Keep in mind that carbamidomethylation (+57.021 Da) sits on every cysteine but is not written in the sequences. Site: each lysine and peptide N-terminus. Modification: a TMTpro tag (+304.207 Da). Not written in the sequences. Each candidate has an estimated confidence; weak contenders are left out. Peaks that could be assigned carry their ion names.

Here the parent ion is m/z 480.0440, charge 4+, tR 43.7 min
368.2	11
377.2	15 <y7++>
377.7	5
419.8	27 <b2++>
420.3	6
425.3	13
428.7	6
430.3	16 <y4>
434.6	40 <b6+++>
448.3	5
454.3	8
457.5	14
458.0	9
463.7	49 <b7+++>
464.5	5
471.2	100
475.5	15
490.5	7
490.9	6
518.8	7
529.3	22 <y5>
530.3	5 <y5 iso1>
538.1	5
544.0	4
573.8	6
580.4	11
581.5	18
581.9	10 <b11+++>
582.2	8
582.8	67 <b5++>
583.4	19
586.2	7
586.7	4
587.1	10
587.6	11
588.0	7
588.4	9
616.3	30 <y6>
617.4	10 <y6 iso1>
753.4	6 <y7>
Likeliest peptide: TKPTQHSVAALR
Certainty: confident
Modified residues: only the fixed ones
Formula: C72[13C]14H147N21[15N]4O23
Monoisotopic mass: 1916.1453 Da
Precursor mass error: +0.8 ppm
Backbone bonds with an ion: 6 of 11
Precursor neutral mass: 1916.147 Da
Order not shown by the fragments: T1-K2, P3-Q5, A9-L11

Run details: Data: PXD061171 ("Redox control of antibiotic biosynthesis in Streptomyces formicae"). The analysed material came from Streptomyces formicae. The proteins underwent trypsin digestion. The instrument was Orbitrap Eclipse, and the fragmentation method was CID. The fragment scans are low resolution (about ±0.5 m/z).